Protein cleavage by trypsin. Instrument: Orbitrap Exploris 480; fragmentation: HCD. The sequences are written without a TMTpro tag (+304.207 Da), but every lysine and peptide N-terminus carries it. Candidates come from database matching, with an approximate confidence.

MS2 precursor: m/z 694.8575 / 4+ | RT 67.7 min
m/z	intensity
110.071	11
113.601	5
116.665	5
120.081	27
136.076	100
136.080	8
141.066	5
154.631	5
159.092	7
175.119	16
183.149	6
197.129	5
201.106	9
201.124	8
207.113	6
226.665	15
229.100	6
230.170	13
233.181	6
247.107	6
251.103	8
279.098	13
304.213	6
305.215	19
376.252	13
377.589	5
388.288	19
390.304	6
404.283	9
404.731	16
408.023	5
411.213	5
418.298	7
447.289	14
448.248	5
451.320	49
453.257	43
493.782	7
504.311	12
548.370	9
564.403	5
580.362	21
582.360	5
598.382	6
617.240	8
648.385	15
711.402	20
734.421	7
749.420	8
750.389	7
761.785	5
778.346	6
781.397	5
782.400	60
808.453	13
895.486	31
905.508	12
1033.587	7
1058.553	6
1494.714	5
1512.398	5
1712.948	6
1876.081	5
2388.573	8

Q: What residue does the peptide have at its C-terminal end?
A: Lysine, K.

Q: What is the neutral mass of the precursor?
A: Result 2775.401 Da; calc: (m/z − 1.00728) × 4.

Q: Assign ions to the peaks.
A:
* 136.076 = imm(Y)
* 201.106 = internal PM-CO
* 229.100 = internal PM
* 251.103 = internal YS
* 279.098 = internal YD
* 305.215 = cleaved tag
* 376.252 = b1+
* 404.731 = y4++
* 447.289 = b2+
* 451.320 = y1+
* 453.257 = y5++
* 504.311 = b3+
* 580.362 = y2+
* 711.402 = y3+
* 782.400 = b5+
* 808.453 = y4+
* 895.486 = b6+
* 905.508 = y5+
* 1058.553 = b7+
* 1494.714 = b11+

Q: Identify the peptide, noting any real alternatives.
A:
* AAGYDLYSAYDYTIPPMEK, probability 0.99

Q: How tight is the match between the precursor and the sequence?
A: The theoretical value, m/z 694.8563, yields a relative error of +1.7 ppm.

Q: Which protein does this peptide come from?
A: Deoxyuridine 5'-triphosphate nucleotidohydrolase, mitochondrial (DUT, P33316), residues 133 to 151.

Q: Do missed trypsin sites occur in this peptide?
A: Count: 0.

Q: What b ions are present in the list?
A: b1, b2, b3, b5, b6, b7 and b11.